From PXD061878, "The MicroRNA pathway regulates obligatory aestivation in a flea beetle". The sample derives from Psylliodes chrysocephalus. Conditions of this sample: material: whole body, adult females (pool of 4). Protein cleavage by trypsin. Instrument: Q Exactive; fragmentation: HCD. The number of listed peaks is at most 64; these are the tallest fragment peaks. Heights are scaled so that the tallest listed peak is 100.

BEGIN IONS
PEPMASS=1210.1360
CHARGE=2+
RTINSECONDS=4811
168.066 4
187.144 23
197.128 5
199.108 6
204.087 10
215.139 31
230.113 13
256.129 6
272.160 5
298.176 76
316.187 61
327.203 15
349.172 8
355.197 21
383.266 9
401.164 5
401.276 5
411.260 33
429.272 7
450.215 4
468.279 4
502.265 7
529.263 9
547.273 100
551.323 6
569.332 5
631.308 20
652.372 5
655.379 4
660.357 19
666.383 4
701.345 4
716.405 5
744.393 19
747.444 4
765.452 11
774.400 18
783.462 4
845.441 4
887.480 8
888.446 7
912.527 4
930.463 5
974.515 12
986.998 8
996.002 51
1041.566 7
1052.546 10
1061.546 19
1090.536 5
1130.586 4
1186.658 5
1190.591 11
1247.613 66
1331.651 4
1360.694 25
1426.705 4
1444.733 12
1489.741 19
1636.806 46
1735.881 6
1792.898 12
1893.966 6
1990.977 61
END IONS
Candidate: TLTLPTGVFEIGESSLNLPTSDK, confident
Modified residues: none
Calculated mass: 2418.2530 Da
Mass error: +1.8 ppm
Bond coverage: 17 of 22
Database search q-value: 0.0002
Species: Psylliodes chrysocephalus
Neutral mass: 2418.257 Da
Residues the ladder does not order: T1-L2, P5-T6, P19-T20, S21-K23
Fragment assignments: a_2 at 187.14 | b_2-18 at 197.13 | int PT at 199.11 | b_2 at 215.14 | int PTG at 256.13 | b_3-18 at 298.18 | b_3 at 316.19 | y_3 at 349.17 | int PTGV at 355.20 | int PTSD at 401.16 | a_4 at 401.28 | b_4-18 at 411.26 | b_4 at 429.27 | int PTGVF at 502.27 | y_5-18 at 529.26 | y_5 at 547.27 | int PTGVFE at 631.31 | y_6 at 660.36 | b_7-18 at 666.38 | b_8-18 at 765.45 | y_7 at 774.40 | b_8 at 783.46 | y_8 at 887.48 | y_17-17^2+ at 888.45 | b_9-18 at 912.53 | y_9 at 974.52 | y_19-18^2+ at 987.00 | y_19^2+ at 996.00 | b_10-18 at 1041.57 | y_20^2+ at 1052.55 | y_10 at 1061.55 | y_11 at 1190.59 | y_12 at 1247.61 | y_13 at 1360.69 | y_14 at 1489.74 | y_15 at 1636.81 | y_16 at 1735.88 | y_17 at 1792.90